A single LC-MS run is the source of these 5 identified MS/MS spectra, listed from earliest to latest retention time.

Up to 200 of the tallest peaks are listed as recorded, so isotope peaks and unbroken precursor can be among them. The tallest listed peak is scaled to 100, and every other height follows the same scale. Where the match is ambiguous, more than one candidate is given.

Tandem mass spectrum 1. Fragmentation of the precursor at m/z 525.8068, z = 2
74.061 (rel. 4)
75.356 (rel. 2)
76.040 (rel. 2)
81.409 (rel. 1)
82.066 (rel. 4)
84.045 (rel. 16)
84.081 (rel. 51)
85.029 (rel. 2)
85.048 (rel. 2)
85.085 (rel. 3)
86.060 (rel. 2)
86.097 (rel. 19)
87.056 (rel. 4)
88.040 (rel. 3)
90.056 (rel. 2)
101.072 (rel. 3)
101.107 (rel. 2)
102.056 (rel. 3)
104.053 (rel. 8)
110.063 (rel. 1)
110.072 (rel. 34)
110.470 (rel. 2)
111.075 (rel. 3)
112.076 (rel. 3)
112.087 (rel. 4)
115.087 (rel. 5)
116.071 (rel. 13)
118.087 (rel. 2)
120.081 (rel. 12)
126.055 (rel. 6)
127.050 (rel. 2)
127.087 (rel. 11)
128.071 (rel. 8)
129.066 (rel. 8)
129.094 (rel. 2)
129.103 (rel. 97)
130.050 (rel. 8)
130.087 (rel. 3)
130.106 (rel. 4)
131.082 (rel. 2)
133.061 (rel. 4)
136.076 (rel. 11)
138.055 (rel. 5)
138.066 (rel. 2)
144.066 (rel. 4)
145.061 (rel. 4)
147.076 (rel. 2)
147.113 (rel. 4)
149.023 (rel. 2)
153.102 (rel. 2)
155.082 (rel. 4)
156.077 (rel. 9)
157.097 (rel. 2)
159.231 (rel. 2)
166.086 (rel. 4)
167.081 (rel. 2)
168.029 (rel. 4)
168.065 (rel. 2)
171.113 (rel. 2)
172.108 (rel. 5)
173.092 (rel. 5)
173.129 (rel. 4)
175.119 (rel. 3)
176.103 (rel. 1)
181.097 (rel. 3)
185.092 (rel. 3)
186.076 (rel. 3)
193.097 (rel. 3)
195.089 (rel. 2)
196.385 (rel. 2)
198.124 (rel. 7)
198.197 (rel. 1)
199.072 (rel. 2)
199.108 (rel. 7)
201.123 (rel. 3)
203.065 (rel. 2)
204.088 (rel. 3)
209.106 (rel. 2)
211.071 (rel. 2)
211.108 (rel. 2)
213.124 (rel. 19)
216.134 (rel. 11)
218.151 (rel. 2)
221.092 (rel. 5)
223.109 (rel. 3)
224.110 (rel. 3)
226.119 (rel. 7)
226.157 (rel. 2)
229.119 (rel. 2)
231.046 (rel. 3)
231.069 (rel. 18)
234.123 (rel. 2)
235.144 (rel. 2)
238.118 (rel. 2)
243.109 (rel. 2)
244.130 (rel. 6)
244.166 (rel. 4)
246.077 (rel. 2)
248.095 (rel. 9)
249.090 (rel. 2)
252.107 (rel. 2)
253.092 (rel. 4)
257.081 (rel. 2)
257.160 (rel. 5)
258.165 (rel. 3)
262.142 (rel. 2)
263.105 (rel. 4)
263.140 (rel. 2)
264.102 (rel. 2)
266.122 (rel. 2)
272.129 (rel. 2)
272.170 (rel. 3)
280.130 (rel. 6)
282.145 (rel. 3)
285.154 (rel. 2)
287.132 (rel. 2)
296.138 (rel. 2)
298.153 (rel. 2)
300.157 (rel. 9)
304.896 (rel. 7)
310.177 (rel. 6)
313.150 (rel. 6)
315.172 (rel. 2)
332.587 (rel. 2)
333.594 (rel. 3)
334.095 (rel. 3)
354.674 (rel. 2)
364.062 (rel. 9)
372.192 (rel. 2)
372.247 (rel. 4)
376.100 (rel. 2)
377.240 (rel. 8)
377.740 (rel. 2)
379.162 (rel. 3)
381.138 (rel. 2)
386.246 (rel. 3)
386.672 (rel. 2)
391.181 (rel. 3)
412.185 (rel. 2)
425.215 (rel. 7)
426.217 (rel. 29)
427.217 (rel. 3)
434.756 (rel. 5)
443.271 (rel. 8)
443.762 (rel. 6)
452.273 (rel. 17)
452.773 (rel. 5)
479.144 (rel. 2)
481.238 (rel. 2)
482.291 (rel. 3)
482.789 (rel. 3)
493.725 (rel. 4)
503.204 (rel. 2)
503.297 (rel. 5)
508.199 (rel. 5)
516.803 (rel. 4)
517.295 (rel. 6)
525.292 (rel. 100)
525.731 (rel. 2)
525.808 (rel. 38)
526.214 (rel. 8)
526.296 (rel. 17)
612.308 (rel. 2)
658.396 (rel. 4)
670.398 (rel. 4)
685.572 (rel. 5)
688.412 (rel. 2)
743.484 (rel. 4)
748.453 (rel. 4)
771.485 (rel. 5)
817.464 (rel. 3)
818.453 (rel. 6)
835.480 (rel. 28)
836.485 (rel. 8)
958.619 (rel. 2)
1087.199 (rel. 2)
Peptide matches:
* SKSARKINF	0.95
Identified fragments: [(84.08, "immonium K-NH3"), (85.09, "immonium K-NH3 13C"), (86.10, "immonium L/I"), (87.06, "immonium N"), (101.11, "immonium K"), (112.09, "immonium R-NH3"), (120.08, "immonium F"), (166.09, "y1"), (198.12, "b2-H2O"), (199.11, "b2-NH3"), (216.13, "b2"), (263.11, "y2-NH3"), (280.13, "y2"), (285.15, "b3-H2O"), (377.24, "b7-H2O 2+"), (377.74, "b7-H2O 2+ 13C"), (386.25, "b7 2+"), (434.76, "b8-NH3 2+"), (443.27, "b8 2+"), (482.29, "y8 2+"), (482.79, "y8 2+ 13C"), (503.30, "y4-H2O"), (516.80, "parent-H2O 2+"), (517.30, "parent-NH3 2+"), (525.81, "parent 2+"), (658.40, "b6"), (748.45, "y6"), (771.49, "b7"), (817.46, "y7-H2O"), (818.45, "y7-NH3"), (835.48, "y7"), (836.49, "y7 13C")]

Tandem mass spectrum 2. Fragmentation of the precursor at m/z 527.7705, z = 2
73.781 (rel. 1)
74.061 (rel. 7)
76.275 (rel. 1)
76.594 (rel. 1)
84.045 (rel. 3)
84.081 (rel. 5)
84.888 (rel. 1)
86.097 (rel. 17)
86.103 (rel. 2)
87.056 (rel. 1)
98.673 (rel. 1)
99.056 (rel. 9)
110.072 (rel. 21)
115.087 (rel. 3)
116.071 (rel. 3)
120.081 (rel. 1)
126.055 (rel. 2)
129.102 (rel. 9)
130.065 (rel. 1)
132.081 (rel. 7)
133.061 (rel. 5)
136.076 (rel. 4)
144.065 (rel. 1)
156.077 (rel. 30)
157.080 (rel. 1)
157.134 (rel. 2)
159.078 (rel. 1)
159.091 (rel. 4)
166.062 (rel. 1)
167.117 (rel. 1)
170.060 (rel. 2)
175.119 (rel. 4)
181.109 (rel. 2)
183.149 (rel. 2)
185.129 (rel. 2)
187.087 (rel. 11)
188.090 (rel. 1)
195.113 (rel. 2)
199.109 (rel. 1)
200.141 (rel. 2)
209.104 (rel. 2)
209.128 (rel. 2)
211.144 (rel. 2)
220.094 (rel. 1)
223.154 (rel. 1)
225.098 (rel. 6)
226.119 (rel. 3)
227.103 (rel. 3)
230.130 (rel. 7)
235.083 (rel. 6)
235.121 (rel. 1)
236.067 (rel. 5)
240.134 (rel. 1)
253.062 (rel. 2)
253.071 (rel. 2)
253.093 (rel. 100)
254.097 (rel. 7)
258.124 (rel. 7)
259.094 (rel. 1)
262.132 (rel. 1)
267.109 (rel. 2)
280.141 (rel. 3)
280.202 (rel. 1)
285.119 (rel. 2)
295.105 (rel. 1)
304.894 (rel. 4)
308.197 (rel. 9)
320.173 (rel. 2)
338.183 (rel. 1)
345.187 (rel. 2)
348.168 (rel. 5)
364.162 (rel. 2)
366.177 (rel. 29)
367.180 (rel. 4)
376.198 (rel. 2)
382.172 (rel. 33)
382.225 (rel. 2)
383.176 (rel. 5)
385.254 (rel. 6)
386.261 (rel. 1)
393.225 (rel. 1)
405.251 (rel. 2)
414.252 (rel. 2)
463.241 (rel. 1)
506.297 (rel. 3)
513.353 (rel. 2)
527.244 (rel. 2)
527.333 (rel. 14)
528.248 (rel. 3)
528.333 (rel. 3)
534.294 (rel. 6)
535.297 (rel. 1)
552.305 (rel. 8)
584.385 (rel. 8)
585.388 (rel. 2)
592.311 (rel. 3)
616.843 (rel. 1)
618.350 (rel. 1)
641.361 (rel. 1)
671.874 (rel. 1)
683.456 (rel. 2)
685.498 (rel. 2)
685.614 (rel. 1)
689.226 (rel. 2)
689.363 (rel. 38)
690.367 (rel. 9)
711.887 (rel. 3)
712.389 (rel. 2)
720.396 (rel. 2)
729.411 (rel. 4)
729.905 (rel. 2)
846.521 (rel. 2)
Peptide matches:
* DHIPPIPEH	0.95
Identified fragments: [(84.05, "immonium E-H2O"), (86.10, "immonium L/I"), (110.07, "immonium H"), (156.08, "y1"), (157.08, "y1 13C"), (167.12, "int(PP-CO)"), (183.15, "int(IP-CO)"), (195.11, "int(PP)"), (199.11, "int(PE-CO)"), (211.14, "int(IP)"), (225.10, "a2"), (227.10, "int(PE)"), (235.08, "b2-H2O"), (253.09, "b2"), (254.10, "b2 13C"), (267.11, "y2-H2O"), (285.12, "y2"), (308.20, "int(IPP)"), (338.18, "a3"), (345.19, "y6 2+"), (348.17, "b3-H2O"), (364.16, "y3-H2O"), (366.18, "b3"), (367.18, "b3 13C"), (382.17, "y3"), (383.18, "y3 13C"), (405.25, "int(PPIP)"), (534.29, "int(PPIPE)"), (535.30, "int(PPIPE) 13C"), (592.31, "y5"), (689.36, "y6"), (690.37, "y6 13C")]
Likely also present: AWIAAHPQKEEYVAKPLR/4 at m/z 527.54, with y1 175.12, b2 258.12, y3 385.25, y4 513.35, y5 584.39, y6 683.46, y7 846.52

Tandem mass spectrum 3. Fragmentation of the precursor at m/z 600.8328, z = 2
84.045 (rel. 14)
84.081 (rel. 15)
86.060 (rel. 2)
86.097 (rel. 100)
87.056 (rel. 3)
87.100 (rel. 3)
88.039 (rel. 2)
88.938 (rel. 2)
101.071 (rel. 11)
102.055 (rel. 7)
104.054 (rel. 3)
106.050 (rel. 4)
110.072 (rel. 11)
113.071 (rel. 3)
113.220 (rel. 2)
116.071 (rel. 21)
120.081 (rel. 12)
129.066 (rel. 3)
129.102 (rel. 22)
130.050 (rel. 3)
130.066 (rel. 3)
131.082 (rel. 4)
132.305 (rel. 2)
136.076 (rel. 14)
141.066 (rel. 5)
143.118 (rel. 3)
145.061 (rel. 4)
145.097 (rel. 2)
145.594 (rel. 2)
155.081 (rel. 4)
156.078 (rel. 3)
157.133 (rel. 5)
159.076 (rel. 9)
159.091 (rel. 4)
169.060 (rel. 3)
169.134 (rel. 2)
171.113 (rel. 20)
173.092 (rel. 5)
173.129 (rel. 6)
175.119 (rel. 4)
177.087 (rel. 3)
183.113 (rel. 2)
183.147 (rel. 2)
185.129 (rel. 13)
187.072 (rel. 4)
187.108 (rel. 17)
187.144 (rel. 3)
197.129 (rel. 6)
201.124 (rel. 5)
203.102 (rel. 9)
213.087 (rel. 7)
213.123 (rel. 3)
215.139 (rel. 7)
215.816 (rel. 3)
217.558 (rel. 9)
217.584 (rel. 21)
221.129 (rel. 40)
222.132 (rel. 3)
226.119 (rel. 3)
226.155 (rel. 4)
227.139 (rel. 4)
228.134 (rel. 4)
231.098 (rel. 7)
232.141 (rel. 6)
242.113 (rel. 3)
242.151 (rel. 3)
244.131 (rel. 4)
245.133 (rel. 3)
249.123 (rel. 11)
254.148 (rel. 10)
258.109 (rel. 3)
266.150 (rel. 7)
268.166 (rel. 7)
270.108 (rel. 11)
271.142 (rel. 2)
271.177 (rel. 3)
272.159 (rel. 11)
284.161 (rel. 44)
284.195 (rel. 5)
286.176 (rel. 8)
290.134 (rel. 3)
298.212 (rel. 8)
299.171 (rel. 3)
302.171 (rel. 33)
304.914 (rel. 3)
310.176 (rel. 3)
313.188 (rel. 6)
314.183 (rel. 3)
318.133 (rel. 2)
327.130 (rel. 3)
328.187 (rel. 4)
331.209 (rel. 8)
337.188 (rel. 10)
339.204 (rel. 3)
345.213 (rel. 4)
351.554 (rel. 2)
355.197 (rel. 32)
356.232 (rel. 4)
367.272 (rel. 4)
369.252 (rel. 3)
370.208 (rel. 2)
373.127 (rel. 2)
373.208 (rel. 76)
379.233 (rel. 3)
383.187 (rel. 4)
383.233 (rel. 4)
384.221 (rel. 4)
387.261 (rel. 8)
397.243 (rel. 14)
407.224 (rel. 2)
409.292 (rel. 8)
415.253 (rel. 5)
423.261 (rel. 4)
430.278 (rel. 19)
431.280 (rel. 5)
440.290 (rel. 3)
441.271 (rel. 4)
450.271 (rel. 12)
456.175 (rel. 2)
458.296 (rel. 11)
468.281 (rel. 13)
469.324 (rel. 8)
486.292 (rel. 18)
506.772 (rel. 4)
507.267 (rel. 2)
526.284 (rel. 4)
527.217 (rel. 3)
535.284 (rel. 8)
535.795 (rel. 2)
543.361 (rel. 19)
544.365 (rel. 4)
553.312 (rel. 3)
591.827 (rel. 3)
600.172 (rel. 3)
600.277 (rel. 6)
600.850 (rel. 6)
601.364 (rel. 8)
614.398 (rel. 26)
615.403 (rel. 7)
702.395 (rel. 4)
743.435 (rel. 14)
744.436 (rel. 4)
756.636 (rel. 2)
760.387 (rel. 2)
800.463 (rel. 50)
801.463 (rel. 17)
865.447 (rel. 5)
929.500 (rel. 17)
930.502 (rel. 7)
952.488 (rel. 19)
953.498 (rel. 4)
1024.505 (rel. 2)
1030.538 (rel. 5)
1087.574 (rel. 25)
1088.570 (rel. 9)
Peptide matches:
* IGTEGEAIVVRG	0.99
Identified fragments: [(84.05, "immonium E-H2O"), (86.10, "immonium L/I"), (87.10, "immonium L/I 13C"), (102.06, "immonium E"), (143.12, "a2"), (171.11, "b2"), (232.14, "y2"), (254.15, "b3-H2O"), (258.11, "int(GEA)"), (272.16, "b3"), (284.20, "int(AIV)"), (314.18, "y3-NH3"), (331.21, "y3"), (430.28, "y4"), (431.28, "y4 13C"), (506.77, "y10-H2O 2+"), (507.27, "y10-NH3 2+"), (535.28, "y11-H2O 2+"), (543.36, "y5"), (544.37, "y5 13C"), (591.83, "parent-H2O 2+"), (614.40, "y6"), (615.40, "y6 13C"), (743.44, "y7"), (744.44, "y7 13C"), (800.46, "y8"), (801.46, "y8 13C"), (929.50, "y9"), (930.50, "y9 13C"), (1087.57, "y11"), (1088.57, "y11 13C")]

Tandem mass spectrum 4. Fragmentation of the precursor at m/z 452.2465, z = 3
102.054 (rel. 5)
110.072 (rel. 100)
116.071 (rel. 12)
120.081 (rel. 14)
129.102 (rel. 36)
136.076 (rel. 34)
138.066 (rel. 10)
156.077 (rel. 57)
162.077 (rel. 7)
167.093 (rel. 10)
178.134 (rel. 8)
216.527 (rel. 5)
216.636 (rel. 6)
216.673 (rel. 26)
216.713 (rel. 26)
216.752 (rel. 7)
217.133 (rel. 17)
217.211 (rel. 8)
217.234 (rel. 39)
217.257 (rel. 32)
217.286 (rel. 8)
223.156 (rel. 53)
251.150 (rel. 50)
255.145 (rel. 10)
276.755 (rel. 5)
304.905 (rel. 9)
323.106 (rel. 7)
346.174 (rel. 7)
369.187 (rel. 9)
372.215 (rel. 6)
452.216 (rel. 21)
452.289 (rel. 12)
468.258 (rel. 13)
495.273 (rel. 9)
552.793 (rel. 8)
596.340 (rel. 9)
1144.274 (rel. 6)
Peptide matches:
* HLPFTYKVNVH	0.98
Identified fragments: [(110.07, "immonium H"), (120.08, "immonium F"), (136.08, "immonium Y"), (138.07, "y1-H2O"), (156.08, "y1"), (223.16, "a2"), (251.15, "b2"), (255.15, "y2"), (346.17, "int(PFT)"), (369.19, "y3"), (468.26, "y4"), (495.27, "b4"), (552.79, "y9 2+"), (596.34, "y5")]

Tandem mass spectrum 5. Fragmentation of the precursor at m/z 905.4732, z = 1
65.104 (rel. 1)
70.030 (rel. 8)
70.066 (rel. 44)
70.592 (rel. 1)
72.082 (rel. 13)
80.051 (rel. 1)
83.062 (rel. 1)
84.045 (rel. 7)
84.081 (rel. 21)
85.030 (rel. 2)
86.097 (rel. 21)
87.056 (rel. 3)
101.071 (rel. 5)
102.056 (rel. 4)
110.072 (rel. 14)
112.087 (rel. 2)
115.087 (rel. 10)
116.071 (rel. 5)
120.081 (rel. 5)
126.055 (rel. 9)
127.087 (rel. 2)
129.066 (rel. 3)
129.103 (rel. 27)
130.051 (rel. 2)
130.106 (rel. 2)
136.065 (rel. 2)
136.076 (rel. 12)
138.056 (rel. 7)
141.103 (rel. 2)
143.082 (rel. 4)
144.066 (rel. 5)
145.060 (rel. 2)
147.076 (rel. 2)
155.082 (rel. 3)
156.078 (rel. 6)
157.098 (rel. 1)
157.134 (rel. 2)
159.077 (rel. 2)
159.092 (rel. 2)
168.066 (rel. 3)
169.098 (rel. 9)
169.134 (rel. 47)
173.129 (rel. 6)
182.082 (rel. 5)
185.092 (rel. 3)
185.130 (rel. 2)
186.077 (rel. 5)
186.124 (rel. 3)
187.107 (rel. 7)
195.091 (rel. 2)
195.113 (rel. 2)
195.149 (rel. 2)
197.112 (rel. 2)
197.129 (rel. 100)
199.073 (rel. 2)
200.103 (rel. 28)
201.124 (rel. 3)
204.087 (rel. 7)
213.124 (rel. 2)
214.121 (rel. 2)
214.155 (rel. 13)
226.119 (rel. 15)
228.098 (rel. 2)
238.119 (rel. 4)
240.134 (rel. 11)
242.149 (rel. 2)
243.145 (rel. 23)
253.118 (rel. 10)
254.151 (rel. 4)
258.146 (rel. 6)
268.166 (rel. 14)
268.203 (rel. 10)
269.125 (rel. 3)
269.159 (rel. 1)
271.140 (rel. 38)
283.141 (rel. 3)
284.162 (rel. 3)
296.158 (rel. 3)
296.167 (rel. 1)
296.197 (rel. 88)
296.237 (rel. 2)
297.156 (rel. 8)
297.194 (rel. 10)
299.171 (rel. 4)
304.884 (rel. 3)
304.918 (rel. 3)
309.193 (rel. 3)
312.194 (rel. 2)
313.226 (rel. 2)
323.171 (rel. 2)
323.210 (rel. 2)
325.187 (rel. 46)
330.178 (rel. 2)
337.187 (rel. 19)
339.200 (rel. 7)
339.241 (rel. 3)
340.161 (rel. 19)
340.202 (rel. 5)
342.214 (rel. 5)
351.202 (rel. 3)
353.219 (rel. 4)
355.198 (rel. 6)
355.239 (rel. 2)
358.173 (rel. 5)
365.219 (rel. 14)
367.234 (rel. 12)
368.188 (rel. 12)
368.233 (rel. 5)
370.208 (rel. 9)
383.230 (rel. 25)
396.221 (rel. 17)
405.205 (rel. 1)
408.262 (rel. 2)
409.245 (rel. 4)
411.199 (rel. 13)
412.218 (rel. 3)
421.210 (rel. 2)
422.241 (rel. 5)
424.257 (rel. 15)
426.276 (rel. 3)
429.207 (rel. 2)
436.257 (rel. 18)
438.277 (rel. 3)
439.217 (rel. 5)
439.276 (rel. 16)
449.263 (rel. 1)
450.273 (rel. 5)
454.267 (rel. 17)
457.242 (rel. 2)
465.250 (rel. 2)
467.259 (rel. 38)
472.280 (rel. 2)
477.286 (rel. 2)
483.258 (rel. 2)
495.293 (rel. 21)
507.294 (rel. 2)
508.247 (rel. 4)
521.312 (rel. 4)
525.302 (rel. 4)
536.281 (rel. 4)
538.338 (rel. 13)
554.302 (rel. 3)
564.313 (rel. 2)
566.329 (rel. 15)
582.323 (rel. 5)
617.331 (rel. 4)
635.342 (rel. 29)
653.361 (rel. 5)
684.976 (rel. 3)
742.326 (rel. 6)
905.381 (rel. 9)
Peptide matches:
* AAGAPVVSAY	0.95
Identified fragments: [(70.07, "immonium P"), (72.08, "immonium V"), (115.09, "a2"), (136.08, "immonium Y"), (143.08, "b2"), (182.08, "y1"), (200.10, "b3"), (226.12, "int(GAP)"), (240.13, "int(VSA-H2O)"), (243.15, "a4"), (253.12, "y2"), (258.15, "int(VSA)"), (268.17, "int(APV)"), (271.14, "b4"), (296.20, "int(PVV)"), (297.16, "int(AGAP)"), (325.19, "int(GAPV)"), (367.23, "int(APVV)"), (368.19, "b5"), (383.23, "int(PVVS)"), (421.21, "y4-H2O"), (439.22, "y4"), (454.27, "int(PVVSA)"), (467.26, "b6"), (538.34, "a7"), (566.33, "b7"), (617.33, "y6-H2O"), (635.34, "y6"), (653.36, "b8")]

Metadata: Sampled organism(s): Hermetia illucens. Whole larvae collected 24 h after injection were ground in liquid nitrogen and lysed in 8 M urea with protease inhibitor, sonicated and centrifuged; peptides were collected by ultrafiltration and analysed by EASY-nLC 1200 nanoLC-MS/MS on a Q Exactive HF-X. Experimental condition: material: whole larvae; time: fifth-instar larvae, 24 h after challenge; treatment: untreated control; extract: 8 M urea lysate, ultrafiltration filtrate (peptides). Protease: none. Tandem mass spectra were obtained on Q Exactive HF-X by means of HCD fragmentation.